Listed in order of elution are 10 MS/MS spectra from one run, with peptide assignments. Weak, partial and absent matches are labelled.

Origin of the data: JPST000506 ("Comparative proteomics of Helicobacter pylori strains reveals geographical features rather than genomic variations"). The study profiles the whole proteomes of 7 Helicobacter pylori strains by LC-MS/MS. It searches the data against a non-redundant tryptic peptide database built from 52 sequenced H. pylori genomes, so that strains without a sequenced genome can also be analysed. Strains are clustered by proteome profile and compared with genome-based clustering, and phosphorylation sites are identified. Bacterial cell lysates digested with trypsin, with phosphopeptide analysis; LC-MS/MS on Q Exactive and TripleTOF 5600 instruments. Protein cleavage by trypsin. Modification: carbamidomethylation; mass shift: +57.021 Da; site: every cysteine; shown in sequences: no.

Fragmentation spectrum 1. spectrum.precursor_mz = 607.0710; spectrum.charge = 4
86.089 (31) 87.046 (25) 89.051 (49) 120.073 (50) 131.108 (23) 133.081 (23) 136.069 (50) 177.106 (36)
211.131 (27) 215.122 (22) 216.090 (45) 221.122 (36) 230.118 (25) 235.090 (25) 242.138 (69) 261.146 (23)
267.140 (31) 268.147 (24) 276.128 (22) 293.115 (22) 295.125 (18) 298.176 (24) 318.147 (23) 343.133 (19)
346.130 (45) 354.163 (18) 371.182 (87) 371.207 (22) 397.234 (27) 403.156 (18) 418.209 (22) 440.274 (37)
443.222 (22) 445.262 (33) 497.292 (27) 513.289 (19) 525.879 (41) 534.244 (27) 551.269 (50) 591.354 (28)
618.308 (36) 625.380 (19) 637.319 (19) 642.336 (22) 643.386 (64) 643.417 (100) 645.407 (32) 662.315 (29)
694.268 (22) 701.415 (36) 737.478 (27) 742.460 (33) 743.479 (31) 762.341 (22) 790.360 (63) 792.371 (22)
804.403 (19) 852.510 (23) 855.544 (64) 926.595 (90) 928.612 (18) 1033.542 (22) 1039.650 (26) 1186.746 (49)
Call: LQEYQQYASQFLALVPLSAKK
ID confidence: highly likely
Alternative assignments: none close
Mods: none | Chemical formula: C113H177N27O32 | Error: -20.8 ppm | Protein's organism: Helicobacter pylori | Measured neutral mass: 2424.255 Da
Interpreted peaks: 354.163 b3-NH3 | 371.182 b3 | 534.244 b4 | 643.417 y6 | 662.315 b5 | 701.415 y13^2+ | 790.360 b6 | 855.544 y8 | 926.595 y9 | 1186.746 y11

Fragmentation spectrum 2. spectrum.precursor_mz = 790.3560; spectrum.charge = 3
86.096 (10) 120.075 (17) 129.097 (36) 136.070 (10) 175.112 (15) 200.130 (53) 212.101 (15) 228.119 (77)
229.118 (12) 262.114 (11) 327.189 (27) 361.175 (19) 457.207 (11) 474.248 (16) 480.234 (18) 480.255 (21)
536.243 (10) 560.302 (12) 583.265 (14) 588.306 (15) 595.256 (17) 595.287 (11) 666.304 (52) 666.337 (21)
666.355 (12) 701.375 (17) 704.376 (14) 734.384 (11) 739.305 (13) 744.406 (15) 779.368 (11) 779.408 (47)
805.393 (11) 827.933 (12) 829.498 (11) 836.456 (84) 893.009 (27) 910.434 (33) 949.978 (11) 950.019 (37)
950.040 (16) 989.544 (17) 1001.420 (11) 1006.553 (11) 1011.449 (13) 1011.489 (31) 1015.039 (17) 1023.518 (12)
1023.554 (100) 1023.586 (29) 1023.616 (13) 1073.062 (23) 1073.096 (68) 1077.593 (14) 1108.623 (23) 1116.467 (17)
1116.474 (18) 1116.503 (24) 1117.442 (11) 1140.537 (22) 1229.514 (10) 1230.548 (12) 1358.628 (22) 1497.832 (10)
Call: VEMNHQVYDIETMLADSAFR
ID confidence: highly likely
Alternative assignments: none close
Mods: none | Chemical formula: C102H157N27O34S2 | Error: -15.4 ppm | Measured neutral mass: 2368.046 Da
Interpreted peaks: 86.096 immonium L/I | 229.118 b2 | 480.255 y4 | 595.287 y5 | 739.305 b6 | 779.408 y7 | 910.434 y8 | 1011.489 y9 | 1116.474 b9 | 1140.537 y10 | 1358.628 b11

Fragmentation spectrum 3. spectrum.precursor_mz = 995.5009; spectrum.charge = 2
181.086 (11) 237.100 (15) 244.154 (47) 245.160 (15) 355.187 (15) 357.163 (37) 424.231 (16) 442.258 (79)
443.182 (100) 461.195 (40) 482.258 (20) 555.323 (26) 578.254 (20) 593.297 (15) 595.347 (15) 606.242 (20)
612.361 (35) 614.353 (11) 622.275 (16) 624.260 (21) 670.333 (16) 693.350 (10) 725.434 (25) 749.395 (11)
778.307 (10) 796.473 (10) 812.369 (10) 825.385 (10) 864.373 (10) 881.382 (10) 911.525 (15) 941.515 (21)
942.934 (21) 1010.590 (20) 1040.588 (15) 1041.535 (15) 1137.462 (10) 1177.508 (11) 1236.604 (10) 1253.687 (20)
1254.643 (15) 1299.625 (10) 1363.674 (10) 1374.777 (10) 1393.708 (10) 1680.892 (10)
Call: (pyro)-QTFTYLNEVDAIGLPTPK
ID confidence: highly likely
Alternative assignments: none close
Mods: cyclisation to pyroglutamate on the N-terminus | Chemical formula: C92H140N20O29 | Error: -11.2 ppm | Protein's organism: Helicobacter pylori | Measured neutral mass: 1988.987 Da
Interpreted peaks: 442.258 y4 | 443.182 b4-H2O | 461.195 b4 | 595.347 y6-NH3 | 606.242 b5-H2O | 612.361 y6 | 624.260 b5 | 725.434 y7 | 796.473 y8 | 911.525 y9 | 1010.590 y10 | 1177.508 b10-NH3 | 1253.687 y12

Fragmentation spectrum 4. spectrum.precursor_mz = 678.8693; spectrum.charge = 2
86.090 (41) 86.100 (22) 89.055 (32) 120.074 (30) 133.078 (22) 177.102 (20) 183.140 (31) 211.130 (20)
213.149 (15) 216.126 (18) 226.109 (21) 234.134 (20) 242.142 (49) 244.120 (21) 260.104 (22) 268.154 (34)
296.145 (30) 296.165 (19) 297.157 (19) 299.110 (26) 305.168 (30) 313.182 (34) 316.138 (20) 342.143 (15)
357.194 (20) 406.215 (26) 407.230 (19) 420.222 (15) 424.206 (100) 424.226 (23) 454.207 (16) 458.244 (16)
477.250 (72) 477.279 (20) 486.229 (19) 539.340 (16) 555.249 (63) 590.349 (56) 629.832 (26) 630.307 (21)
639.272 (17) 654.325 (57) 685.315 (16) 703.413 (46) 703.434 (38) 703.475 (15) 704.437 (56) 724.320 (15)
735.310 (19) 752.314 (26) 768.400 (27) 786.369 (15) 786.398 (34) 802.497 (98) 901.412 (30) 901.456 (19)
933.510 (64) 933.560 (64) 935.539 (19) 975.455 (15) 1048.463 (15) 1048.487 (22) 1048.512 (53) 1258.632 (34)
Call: (pyro)-QAIQMVLLATASK
ID confidence: highly likely
Alternative assignments: none close
Mods: cyclisation to pyroglutamate on the N-terminus | Chemical formula: C60H105N15O18S | Error: -17.8 ppm | Protein's organism: Helicobacter pylori | Measured neutral mass: 1355.724 Da
Interpreted peaks: 296.165 b3 | 406.215 b4-H2O | 424.226 b4 | 555.249 b5 | 590.349 y6 | 654.325 b6 | 703.434 y7 | 802.497 y8 | 933.510 b9-H2O | 933.560 y9

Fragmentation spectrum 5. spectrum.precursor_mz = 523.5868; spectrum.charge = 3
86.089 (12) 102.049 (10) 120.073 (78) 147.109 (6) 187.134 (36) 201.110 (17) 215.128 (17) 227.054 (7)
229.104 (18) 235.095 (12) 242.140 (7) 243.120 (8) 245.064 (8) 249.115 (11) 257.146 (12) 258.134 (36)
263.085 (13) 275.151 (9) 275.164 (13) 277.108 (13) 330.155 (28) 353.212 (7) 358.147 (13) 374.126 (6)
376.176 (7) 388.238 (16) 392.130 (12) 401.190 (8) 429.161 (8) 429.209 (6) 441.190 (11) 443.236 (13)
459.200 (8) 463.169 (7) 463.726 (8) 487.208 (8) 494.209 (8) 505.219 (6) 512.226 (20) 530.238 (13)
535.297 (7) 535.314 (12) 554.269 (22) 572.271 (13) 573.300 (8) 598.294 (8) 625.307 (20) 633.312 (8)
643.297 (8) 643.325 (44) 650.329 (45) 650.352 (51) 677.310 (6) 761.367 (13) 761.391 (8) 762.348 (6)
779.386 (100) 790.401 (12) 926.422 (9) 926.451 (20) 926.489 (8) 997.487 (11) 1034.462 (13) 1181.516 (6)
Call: ALDLETFEDFIQK
ID confidence: highly likely
Alternative assignments: none close
Mods: none | Chemical formula: C72H109N15O24 | Error: -24.5 ppm | Protein's organism: Helicobacter pylori | Measured neutral mass: 1567.739 Da
Interpreted peaks: 147.109 y1 | 275.164 y2 | 463.726 y7^2+ | 535.314 y4 | 625.307 b6-H2O | 633.312 y5-NH3 | 643.325 b6 | 650.352 y5 | 761.391 y6-H2O | 762.348 y6-NH3 | 779.386 y6 | 790.401 b7 | 926.451 y7 | 1034.462 b9 | 1181.516 b10

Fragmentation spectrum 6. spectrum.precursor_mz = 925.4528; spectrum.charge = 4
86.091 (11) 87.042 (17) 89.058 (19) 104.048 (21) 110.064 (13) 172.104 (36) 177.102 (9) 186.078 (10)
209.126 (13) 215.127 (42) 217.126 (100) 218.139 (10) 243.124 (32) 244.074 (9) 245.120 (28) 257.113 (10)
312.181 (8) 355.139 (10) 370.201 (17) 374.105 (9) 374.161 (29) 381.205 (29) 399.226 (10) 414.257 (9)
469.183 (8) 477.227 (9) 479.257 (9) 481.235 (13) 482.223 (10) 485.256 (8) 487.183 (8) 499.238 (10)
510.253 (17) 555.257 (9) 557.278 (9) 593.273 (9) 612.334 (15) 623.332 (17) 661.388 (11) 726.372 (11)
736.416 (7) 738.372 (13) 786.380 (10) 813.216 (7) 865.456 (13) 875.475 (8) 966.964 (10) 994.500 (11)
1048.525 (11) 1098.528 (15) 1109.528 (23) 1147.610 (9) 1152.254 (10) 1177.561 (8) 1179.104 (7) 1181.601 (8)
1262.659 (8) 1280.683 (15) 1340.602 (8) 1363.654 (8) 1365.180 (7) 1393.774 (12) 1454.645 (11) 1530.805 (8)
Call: MLEIANAINEKDPLTIHVLENCADEELLEYAK
ID confidence: highly likely
Alternative assignments: none close
Mods: only the fixed ones | Chemical formula: C161H260N40O55S2 | Error: -10.8 ppm | Protein's organism: Helicobacter pylori | Measured neutral mass: 3697.782 Da
Interpreted peaks: 381.205 y3 | 510.253 y4 | 623.332 y5 | 736.416 y6 | 786.380 y20^3+ | 865.456 y7 | 875.475 b16-NH3^2+ | 966.964 y16^2+ | 994.500 y8 | 1109.528 y9 | 1152.254 y30^3+ | 1179.104 y20^2+ | 1340.602 y11 | 1365.180 y23^2+ | 1454.645 y12

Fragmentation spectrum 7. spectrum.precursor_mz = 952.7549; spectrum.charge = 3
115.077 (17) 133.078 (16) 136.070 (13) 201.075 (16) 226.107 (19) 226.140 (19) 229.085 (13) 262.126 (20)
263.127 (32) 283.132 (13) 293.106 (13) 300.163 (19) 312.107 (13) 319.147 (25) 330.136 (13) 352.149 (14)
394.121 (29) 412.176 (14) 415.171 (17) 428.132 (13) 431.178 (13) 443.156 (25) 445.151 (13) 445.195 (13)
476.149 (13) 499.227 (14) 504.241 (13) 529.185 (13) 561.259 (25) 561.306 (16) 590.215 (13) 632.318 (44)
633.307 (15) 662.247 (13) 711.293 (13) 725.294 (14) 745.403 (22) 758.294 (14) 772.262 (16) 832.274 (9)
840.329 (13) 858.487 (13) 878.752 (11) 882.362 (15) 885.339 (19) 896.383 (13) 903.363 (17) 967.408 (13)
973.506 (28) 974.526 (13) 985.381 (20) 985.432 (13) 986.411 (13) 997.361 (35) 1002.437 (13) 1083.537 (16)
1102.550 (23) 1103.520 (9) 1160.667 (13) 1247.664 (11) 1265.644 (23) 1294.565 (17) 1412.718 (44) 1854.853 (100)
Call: NNTDSEIEVPQGCFYEDILALEGDK
ID confidence: highly likely
Alternative assignments: none close
Mods: only the fixed ones | Chemical formula: C122H186N30O47S | Error: -13.2 ppm | Measured neutral mass: 2855.243 Da
Interpreted peaks: 330.136 b3 | 428.132 b4-NH3 | 431.178 y4-NH3 | 632.318 y6 | 633.307 y11^2+ | 745.403 y7 | 858.487 y8 | 885.339 b8-H2O | 903.363 b8 | 973.506 y9 | 1002.437 b9 | 1102.550 y10 | 1265.644 y11 | 1412.718 y12 | 1854.853 y16

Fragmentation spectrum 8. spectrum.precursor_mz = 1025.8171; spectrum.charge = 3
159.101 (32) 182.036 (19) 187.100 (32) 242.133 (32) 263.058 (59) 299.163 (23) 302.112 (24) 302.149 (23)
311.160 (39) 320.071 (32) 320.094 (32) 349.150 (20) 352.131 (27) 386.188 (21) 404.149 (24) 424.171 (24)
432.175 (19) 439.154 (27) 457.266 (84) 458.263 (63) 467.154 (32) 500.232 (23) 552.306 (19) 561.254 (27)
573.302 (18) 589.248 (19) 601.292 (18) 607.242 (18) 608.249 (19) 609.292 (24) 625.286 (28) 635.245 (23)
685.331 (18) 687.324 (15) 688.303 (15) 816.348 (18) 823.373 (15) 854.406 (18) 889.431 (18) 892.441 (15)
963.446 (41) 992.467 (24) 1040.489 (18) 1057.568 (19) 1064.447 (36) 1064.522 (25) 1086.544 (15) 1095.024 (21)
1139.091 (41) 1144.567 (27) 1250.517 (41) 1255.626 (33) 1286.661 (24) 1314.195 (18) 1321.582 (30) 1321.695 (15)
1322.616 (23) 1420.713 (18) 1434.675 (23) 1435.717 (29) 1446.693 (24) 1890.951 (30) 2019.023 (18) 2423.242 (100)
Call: SVDM(ox)GFFSGIQLAGETFQSTLRDDPNVK
ID confidence: about even
Alternative assignments: none close
Measured neutral mass: 3074.429 Da
Interpreted peaks: 635.245 b6-H2O | 687.324 y6 | 889.431 y16^2+ | 1057.568 y9 | 1086.544 y20-NH3^2+ | 1255.626 y11-NH3 | 1890.951 y17 | 2019.023 y18 | 2423.242 y22

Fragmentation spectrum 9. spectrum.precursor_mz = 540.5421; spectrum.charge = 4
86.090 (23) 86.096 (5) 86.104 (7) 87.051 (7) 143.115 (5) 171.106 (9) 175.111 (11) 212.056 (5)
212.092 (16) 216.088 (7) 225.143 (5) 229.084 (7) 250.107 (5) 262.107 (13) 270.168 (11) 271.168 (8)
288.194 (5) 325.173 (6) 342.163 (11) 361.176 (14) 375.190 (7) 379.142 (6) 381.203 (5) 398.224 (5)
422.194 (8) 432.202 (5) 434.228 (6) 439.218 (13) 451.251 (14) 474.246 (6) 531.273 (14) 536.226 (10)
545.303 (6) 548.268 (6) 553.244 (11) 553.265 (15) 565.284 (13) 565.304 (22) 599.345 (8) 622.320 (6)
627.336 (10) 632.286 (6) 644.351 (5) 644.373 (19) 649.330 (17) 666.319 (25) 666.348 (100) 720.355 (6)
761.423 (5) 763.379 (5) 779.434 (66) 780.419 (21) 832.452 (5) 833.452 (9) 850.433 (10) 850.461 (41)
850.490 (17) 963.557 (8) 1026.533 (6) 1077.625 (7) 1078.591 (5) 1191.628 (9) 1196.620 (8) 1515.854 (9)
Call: VAVFNLPNLNNLAITNYIR
ID confidence: about even
Alternative assignments: VAVFNLPNLNNLAITNYLR, about even
I/L variants: identical fragment masses.
Measured neutral mass: 2158.139 Da
Interpreted peaks, taking the likeliest candidate: 86.096 immonium L/I | 143.115 a2 | 325.173 y5-NH3^2+ | 434.228 y3-NH3 | 548.268 y4-NH3 | 553.265 int. PNLNN | 565.304 y4 | 627.336 b6-NH3 | 644.351 y11-NH3^2+ | 644.373 b6 | 649.330 y5-NH3 | 666.348 y5 | 761.423 y6-H2O | 779.434 y6 | 832.452 y7-H2O | 833.452 y7-NH3 | 850.490 y7 | 963.557 y8 | 1077.625 y9 | 1191.628 y10 | 1196.620 b11 | 1515.854 y13

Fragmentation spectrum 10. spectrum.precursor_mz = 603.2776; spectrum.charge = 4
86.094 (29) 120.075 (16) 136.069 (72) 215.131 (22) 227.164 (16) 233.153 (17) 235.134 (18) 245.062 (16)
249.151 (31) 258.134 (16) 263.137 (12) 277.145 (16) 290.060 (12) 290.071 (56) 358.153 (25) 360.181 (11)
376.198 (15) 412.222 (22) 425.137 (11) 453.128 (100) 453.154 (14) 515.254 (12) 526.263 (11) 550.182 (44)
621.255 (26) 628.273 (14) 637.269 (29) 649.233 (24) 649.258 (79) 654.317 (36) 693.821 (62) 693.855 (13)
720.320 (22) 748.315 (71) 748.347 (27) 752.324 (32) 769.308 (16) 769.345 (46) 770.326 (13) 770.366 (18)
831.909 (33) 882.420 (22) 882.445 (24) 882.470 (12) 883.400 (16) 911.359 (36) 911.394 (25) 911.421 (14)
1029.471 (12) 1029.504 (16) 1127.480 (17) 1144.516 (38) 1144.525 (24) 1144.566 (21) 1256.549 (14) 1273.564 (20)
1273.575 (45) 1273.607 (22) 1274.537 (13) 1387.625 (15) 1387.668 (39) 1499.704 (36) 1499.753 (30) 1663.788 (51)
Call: CEYPVVYLIEDFIDQNHQK
ID confidence: highly likely
Alternative assignments: none close
Mods: only the fixed ones | Chemical formula: C109H160N26O34S | Error: -20.6 ppm | Protein's organism: Helicobacter pylori | Measured neutral mass: 2409.081 Da
Interpreted peaks: 86.094 immonium L/I | 515.254 y8^2+ | 649.258 b5 | 748.347 b6 | 752.324 y6-NH3 | 769.345 y6 | 831.909 y13^2+ | 882.445 y7 | 883.400 a7 | 911.394 b7 | 1029.504 y8 | 1144.525 y9 | 1256.549 y10-NH3 | 1273.575 y10 | 1499.753 y12